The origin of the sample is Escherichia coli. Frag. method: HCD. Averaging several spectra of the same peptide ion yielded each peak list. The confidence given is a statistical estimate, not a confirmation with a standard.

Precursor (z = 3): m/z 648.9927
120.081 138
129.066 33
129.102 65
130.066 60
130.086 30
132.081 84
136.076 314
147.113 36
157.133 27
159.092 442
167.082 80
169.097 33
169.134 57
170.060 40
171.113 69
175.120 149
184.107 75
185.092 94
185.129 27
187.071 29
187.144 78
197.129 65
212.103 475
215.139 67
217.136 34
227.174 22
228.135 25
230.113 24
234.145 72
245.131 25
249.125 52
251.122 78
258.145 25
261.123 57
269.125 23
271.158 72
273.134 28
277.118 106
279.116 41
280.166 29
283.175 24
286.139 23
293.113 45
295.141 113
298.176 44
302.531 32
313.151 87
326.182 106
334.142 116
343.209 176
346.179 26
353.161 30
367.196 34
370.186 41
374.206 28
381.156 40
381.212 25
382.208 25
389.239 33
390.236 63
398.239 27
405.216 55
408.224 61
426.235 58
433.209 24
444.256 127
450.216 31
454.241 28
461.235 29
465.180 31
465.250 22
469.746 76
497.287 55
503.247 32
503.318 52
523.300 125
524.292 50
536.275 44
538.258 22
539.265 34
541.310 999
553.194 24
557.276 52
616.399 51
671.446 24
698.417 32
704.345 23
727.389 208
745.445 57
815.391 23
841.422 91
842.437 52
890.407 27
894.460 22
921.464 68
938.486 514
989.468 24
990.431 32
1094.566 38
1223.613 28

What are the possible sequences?
1. GATTLMFEGVPNWPTPAR | 99%

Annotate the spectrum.
175.120 (y1) | 343.209 (y3) | 541.310 (y5) | 271.158 (y5 2+) | 727.389 (y6) | 841.422 (y7) | 938.486 (y8) | 469.746 (y8 2+) | 1094.566 (y10) | 1223.613 (y11) | 129.066 (b2) | 230.113 (b3) | 326.182 (y3-NH3) | 523.300 (y5-H2O) | 921.464 (y8-NH3) | 461.235 (y8-NH3 2+) | 212.103 (b3-H2O) | 313.151 (b4-H2O) | 426.235 (b5-H2O) | 557.276 (b6-H2O) | 704.345 (b7-H2O) | 890.407 (b9-H2O) | 989.468 (b10-H2O) | 169.097 (PA internal) | 169.134 (VP-CO internal) | 187.071 (EG internal) | 187.144 (TL-CO internal) | 197.129 (VP internal) | 215.139 (TL internal) | 217.136 (LM-CO internal) | 245.131 (LM internal) | 249.125 (FE-CO internal) | 251.122 (MF-CO internal) | 277.118 (FE internal) | 279.116 (MF internal) | 286.139 (EGV internal) | 334.142 (FEG internal) | 346.179 (TLM internal) | 367.196 (PTPA internal) | 433.209 (FEGV internal) | 465.180 (MFEG internal) | 120.081 (imm F) | 159.092 (imm W) | 842.437 (y7 isotope)

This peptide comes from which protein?
Acetyl-coenzyme A synthetase (acs, P27550), residues 324 to 341.

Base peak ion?
m/z 541.310 corresponds to y5, i.e. the last 5 residues (PTPAR), charge 1+.

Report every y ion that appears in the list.
y1, y3, y5, y6, y7, y8, y10 and y11.

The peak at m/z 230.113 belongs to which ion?
m/z 230.113 is labelled b3, which refers to the first 3 residues (GAT), charge 1+.